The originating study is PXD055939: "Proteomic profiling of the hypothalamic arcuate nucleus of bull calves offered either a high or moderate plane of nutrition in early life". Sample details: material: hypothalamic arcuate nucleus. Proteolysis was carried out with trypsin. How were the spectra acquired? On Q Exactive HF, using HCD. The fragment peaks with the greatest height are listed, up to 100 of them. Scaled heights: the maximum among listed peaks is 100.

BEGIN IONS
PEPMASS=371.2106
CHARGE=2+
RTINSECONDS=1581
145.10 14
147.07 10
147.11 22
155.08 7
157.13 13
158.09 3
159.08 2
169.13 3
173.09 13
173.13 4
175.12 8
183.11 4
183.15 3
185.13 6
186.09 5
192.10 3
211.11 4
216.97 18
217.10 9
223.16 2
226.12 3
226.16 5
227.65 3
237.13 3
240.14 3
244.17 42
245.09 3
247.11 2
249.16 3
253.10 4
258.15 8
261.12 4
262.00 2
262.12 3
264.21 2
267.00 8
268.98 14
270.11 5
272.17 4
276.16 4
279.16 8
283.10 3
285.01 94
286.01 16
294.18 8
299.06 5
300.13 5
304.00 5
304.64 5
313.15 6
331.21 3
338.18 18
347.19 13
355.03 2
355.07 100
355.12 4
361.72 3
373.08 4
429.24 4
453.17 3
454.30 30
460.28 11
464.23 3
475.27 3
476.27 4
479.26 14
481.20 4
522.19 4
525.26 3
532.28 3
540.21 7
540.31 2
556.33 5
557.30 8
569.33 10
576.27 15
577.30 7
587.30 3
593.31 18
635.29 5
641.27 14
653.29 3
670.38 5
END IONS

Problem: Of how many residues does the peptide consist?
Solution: Residue count: 7.

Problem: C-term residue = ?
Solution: K (lysine).

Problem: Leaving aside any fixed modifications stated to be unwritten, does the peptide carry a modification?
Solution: No modifications to list.

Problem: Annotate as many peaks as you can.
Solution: y1+ (147.11) | y2+ (244.17) | y4+ (454.30) | y4++ (227.65) | y5+ (569.33) | y6+ (670.38) | b2+ (173.09) | y2-H2O+ (226.16) | b2-H2O+ (155.08) | b3-H2O+ (270.11) | b6-H2O+ (577.30) | a2+ (145.10)

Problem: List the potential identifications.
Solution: ATDPLPK - 0.95
Further peaks fit a co-eluting peptide: AEHDSILAEK (3+), giving y3+ (347.19) | y4+ (460.28) | b5+ (540.21) | b6+ (653.29)